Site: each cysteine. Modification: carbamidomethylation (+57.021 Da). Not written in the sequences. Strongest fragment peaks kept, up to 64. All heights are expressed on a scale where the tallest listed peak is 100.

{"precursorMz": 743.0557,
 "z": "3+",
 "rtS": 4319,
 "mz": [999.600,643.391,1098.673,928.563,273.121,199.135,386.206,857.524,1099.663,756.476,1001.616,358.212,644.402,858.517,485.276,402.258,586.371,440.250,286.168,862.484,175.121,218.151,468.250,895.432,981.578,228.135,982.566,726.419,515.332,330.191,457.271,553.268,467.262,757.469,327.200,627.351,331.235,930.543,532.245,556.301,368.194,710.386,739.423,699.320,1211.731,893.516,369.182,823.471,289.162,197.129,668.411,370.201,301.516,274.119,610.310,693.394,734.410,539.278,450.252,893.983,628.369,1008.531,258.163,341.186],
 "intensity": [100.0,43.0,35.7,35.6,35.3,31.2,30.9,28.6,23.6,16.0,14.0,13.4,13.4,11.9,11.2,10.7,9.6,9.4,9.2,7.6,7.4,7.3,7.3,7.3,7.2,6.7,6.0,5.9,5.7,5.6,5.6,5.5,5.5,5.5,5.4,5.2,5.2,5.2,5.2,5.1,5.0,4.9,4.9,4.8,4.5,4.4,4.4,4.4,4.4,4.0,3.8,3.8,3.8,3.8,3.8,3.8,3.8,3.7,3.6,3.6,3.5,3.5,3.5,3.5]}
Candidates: unidentified
Neutral mass: 2226.145 Da

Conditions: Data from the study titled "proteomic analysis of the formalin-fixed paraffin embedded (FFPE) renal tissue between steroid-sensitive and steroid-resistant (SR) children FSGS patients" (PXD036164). The sample was prepared from Homo sapiens. The sample: material: kidney biopsy, formalin-fixed paraffin-embedded; clinical group: focal segmental glomerulosclerosis (children). Digested with trypsin. The spectra come from Q Exactive HF, and fragmentation was by HCD.